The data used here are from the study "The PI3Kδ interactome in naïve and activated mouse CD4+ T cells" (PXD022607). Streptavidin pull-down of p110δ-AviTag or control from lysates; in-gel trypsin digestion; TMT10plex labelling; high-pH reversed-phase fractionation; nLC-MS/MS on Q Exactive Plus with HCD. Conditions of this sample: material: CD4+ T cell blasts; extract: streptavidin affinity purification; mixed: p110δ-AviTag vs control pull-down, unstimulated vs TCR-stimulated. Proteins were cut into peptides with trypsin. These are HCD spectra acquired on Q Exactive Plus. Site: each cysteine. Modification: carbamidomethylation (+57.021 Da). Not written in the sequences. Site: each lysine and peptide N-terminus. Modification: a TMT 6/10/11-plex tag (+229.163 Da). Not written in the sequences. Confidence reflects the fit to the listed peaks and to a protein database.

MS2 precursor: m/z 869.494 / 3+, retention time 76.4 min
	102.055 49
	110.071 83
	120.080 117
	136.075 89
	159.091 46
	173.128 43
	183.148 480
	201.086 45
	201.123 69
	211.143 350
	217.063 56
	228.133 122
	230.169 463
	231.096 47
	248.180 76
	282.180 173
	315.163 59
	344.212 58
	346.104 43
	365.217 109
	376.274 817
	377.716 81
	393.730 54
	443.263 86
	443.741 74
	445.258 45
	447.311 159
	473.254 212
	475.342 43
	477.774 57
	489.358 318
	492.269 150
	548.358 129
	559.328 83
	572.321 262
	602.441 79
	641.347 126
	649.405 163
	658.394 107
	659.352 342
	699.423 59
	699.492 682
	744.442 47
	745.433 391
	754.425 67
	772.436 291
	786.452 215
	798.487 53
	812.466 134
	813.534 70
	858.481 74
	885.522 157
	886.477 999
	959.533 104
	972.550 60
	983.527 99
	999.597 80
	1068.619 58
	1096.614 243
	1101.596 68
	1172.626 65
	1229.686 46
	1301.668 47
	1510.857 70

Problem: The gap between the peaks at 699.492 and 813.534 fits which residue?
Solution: A difference of 114.042 is observed; it matches asparagine (N), residue mass 114.043.

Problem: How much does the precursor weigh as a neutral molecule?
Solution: 2605.460 Da, calculated as (m/z − 1.00728) × 3.

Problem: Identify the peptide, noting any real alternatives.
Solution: NEVSLNPLPLATEEGNPLLK, secure, 99%

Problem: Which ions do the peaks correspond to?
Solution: 102.055 -> imm(E), 173.128 -> SL-28 internal, 183.148 -> PL-28 internal, 201.123 -> SL internal, 211.143 -> PL internal, 228.133 -> LN internal, 230.169 -> intact tag, 231.096 -> TE internal, 282.180 -> PLA internal, 315.163 -> SLN internal, 344.212 -> b1, 376.274 -> y1, 445.258 -> a2, 473.254 -> b2, 489.358 -> y2, 572.321 -> b3, 602.441 -> y3, 641.347 -> b4-18, 659.352 -> b4, 699.492 -> y4, 744.442 -> a5, 754.425 -> b5-18, 772.436 -> b5, 813.534 -> y5, 858.481 -> a6, 886.477 -> b6, 983.527 -> b7, 999.597 -> y7, 1068.619 -> a8, 1096.614 -> b8, 1229.686 -> y9, 1510.857 -> y12